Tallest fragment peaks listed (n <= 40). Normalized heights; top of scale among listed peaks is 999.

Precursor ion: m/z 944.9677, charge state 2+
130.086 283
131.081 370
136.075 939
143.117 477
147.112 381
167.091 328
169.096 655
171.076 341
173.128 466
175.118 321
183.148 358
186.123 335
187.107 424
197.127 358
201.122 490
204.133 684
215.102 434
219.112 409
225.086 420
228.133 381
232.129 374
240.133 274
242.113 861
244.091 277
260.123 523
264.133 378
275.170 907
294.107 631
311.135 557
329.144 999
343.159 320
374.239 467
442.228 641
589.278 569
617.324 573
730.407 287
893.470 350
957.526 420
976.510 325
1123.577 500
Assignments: 147.112 y1 +K; 204.133 y2 +G; 275.170 y3 +A; 374.239 y4 +V; 617.324 y6 +NE; 730.407 y7 +L; 893.470 y8 +Y; 260.123 b2 +[Carbamidomethyl]-TT; 589.278 b5 +SLE; 130.086 y1-17; 186.123 y2-18; 187.107 y2-17; 976.510 y9-64; 1123.577 y10-64; 242.113 b2-18; 329.144 b3-18; 442.228 b4-18; 131.081 a1; 232.129 a2; 173.128 int(SL-28); 201.122 int(SL); 228.133 int(LN); 244.091 int(NE); 343.159 int(NEV); 136.075 imm. Y
Peptide call: [Carbamidomethyl]-TTSLELFM[Oxidation]YLNEVAGK
Est. probability: 0.75
Competing matches: anything else (confidence 0.25)
Observed mass: 1887.921 Da

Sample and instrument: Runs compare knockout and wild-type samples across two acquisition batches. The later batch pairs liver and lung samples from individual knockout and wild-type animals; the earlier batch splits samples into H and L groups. Sample conditions: genotype: wild type. Proteins were digested with trypsin. Which fragmentation method? HCD.